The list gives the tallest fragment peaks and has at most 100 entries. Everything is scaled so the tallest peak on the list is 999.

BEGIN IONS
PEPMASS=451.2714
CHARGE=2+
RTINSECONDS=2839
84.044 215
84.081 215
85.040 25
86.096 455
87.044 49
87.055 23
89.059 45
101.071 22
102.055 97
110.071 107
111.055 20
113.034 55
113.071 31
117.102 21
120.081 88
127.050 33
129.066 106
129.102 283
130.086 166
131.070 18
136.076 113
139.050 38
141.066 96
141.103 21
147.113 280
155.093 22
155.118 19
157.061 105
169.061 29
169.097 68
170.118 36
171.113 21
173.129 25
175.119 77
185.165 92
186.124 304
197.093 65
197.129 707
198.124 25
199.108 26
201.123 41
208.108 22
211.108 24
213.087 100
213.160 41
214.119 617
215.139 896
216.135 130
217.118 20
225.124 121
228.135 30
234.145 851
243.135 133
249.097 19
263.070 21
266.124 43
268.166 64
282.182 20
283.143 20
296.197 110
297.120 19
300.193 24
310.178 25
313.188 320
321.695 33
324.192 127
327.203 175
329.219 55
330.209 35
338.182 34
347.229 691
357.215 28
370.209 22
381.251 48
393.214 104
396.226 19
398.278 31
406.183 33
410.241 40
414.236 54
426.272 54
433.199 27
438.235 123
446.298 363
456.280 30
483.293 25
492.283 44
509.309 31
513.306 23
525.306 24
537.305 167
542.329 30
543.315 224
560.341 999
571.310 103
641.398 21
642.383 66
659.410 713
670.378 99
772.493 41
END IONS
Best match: ELVNVLSK (99%)
Formula: C40H72N10O13 | Monoisotopic mass: 900.5280 Da | Intensity explained: 74% | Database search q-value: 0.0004 | Protein's organism: Pisum sativum | Precursor neutral mass: 900.528 Da | Residues the ladder does not order: none
What each peak is: 84.044: immonium E-H2O, 84.081: immonium K-NH3, 86.096: immonium L/I, 87.055: immonium N, 102.055: a1, 129.102: y1-H2O, 130.086: y1-NH3, 147.113: y1, 173.129: internal LS-CO, 185.165: internal LV-CO, 186.124: internal VN-CO, 201.123: internal LS, 213.160: internal LV, 214.119: internal VN, 215.139: a2, 216.135: y2-H2O, 217.118: y2-NH3, 225.124: b2-H2O, 234.145: y2, 243.135: b2, 282.182: internal VLS-H2O, 300.193: internal VLS, 313.188: internal VNV, 321.695: y6-NH3++, 324.192: b3-H2O, 327.203: internal LVN, 329.219: y3-H2O, 330.209: y6++, 347.229: y3, 414.236: internal NVLS, 426.272: internal LVNV, 438.235: b4-H2O, 446.298: y4, 537.305: b5-H2O, 542.329: y5-H2O, 543.315: y5-NH3, 560.341: y5, 641.398: y6-H2O, 642.383: y6-NH3, 659.410: y6, 772.493: y7

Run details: Species: Lathyrus oleraceus. Recorded for this sample: material: chloroplast membrane fraction; extract: sucrose gradient membrane fraction, in-gel tryptic digest. The digesting enzyme was trypsin. The spectra were recorded on Orbitrap Eclipse.